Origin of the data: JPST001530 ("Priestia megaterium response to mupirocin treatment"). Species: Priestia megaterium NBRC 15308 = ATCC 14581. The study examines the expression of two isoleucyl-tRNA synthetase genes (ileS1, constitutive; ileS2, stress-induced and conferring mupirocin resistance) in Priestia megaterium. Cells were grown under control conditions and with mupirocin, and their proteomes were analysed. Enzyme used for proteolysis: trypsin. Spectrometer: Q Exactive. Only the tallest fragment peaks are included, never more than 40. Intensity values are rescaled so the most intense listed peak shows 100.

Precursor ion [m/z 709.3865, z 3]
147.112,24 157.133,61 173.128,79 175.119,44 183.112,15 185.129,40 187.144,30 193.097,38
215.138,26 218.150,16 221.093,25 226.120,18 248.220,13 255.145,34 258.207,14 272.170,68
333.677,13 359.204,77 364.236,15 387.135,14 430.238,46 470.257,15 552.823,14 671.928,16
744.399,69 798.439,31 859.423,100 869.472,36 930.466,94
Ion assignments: y1 = 175.119; y2 = 272.170; y3 = 359.204; y4 = 430.238; y7 = 744.399; y8 = 859.423; y9 = 930.466; b2 = 185.129; b8 = 798.439; b9 = 869.472; y2-NH3 = 255.145; a2 = 157.133; int(IT-CO) = 187.144; int(IT) = 215.138
What it could be:
1) ALDKVGVDAITLADNSLASPR, probability 99%
Mods: none; Precursor mass error: -0.1 ppm; Share of listed intensity explained: 70%; Cleavages seen: 10 of 20; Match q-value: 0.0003; Protein match: Homocysteine S-methyltransferase family protein (BG04_3589, A0A0B6AR24); Taxon: Priestia megaterium